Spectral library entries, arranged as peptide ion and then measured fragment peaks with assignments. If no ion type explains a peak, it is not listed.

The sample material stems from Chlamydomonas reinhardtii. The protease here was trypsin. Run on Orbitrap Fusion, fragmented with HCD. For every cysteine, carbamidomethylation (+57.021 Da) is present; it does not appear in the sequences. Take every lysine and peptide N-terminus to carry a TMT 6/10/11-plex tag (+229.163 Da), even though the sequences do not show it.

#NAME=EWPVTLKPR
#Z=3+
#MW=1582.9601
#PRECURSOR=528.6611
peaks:
112.086, 5% <imm. R-NH3>
159.092, 25% <imm. W>
175.119, 16% <y1>
230.171, 52% <tag ion>
255.146, 33% <y2-NH3>
272.172, 33% <y2>
331.217, 14% <a1>
359.213, 45% <b1>
371.763, 6% <y4^2>
517.297, 9% <a2>
520.347, 69% <y7^2>
522.659, 29% <prec-H2O^3>
545.293, 89% <b2>
572.399, 31% <internal-TLK>
604.876, 7% <y8-NH3^2>
605.377, 7% <y8-NH3^2 isotope>
612.402, 13% <y3-NH3>
613.388, 71% <y8^2>
629.429, 10% <y3>
647.898, 6% <b7-H2O^2>
656.906, 100% <b7^2>
713.423, 16% <a4>
741.412, 24% <b4>
742.513, 11% <y4>
768.517, 10% <internal-PVTLK>
824.450, 7% <b5-H2O>
826.540, 19% <y5-NH3>
842.462, 22% <b5>
942.634, 15% <y6>
955.545, 6% <b6>
1039.683, 55% <y7>
Estimated probability: 99%

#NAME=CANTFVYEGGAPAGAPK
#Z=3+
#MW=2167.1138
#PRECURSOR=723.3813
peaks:
120.081, 14% <imm. F>
136.076, 31% <imm. Y>
141.103, 7% <internal-AP-CO>
169.097, 9% <internal-AP>
226.119, 14% <internal-GAP>
230.170, 9% <tag ion>
237.167, 3% <y2^2>
244.092, 3% <internal-EGG>
265.118, 3% <internal-YE-CO>
293.113, 11% <internal-YE>
297.156, 17% <internal-GAPA>
350.135, 6% <internal-YEG>
376.275, 12% <y1>
385.243, 21% <y6^2>
390.200, 2% <b1>
407.155, 3% <internal-YEGG>
473.329, 100% <y2>
544.367, 8% <y3>
575.280, 4% <b3>
601.387, 37% <y4>
648.338, 2% <a4>
658.322, 6% <b4-H2O>
672.426, 20% <y5>
676.329, 25% <b4>
769.478, 92% <y6>
795.408, 6% <a5>
805.388, 5% <b5-H2O>
823.397, 53% <b5>
894.470, 6% <a6>
897.528, 4% <y8>
905.448, 2% <b6-NH3>
922.466, 90% <b6>
954.558, 7% <y9>
1085.529, 15% <b7>
1214.567, 9% <b8>
1271.603, 4% <b9>
1328.619, 14% <b10>
1371.649, 6% <a11>
1399.655, 13% <b11>
Estimated probability: 99%

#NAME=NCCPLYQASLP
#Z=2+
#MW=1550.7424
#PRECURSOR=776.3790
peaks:
101.071, 3% <imm. Q>
116.071, 9% <y1>
136.076, 30% <imm. Y>
200.104, 3% <internal-QA>
211.143, 1% <y2-H2O>
229.154, 2% <y2>
269.124, 10% <internal-QAS-H2O>
287.136, 6% <internal-QAS>
292.130, 14% <internal-YQ>
344.212, 2% <b1>
363.166, 2% <internal-YQA>
502.265, 3% <internal-PLYQ>
504.247, 4% <b2>
636.286, 3% <a3>
664.276, 45% <b3>
761.333, 3% <b4>
846.415, 15% <a5>
874.412, 100% <b5>
1009.481, 12% <a6>
1037.475, 46% <b6>
1165.535, 9% <b7>
1236.573, 4% <b8>
1305.594, 16% <b9-H2O>
1323.598, 4% <b9>
Estimated probability: 99%

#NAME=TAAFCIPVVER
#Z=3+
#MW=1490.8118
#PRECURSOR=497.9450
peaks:
120.081, 20% <imm. F>
133.043, 16% <imm. C(cam)>
169.134, 7% <internal-PV-CO>
175.119, 11% <y1>
197.129, 7% <internal-PV>
229.119, 1% <internal-VE>
230.171, 3% <tag ion>
287.135, 2% <y2-NH3>
296.198, 3% <internal-PVV>
300.180, 15% <y5^2>
304.162, 2% <y2>
331.219, 2% <b1>
386.202, 2% <y3-NH3>
402.254, 7% <b2>
403.228, 11% <y3>
425.241, 2% <internal-PVVE>
445.298, 2% <a3>
473.292, 41% <b3>
502.299, 10% <y4>
582.327, 5% <y5-NH3>
592.364, 7% <a4>
599.352, 100% <y5>
620.361, 38% <b4>
712.436, 7% <y6>
752.398, 12% <a5>
780.393, 36% <b5>
865.480, 2% <a6>
872.467, 4% <y7>
893.479, 4% <b6>
Estimated probability: 99%

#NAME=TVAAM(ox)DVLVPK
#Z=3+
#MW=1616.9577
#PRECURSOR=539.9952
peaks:
230.170, 29% <tag ion>
237.168, 14% <y2^2>
376.275, 42% <y1>
430.289, 6% <b2>
473.329, 100% <y2>
501.327, 10% <b3>
572.368, 22% <b4>
685.485, 11% <y4>
719.397, 8% <b5>
770.423, 10% <b6-CH4SO>
834.423, 47% <b6>
933.495, 21% <b7>
1046.574, 9% <b8>
Estimated probability: 98%

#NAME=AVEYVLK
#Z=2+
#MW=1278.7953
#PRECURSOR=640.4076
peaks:
136.076, 22% <imm. Y>
230.171, 100% <tag ion>
273.212, 17% <a1>
301.208, 48% <b1>
372.283, 16% <a2>
376.276, 72% <y1>
400.277, 40% <b2>
489.361, 50% <y2>
501.327, 8% <a3>
529.322, 64% <b3>
588.430, 28% <y3>
631.400, 21% <prec-H2O^2>
664.384, 11% <a4>
692.382, 53% <b4>
751.493, 46% <y4>
763.457, 10% <a5>
791.452, 51% <b5>
880.534, 53% <y5>
904.536, 39% <b6>
979.605, 44% <y6>
Estimated probability: 99%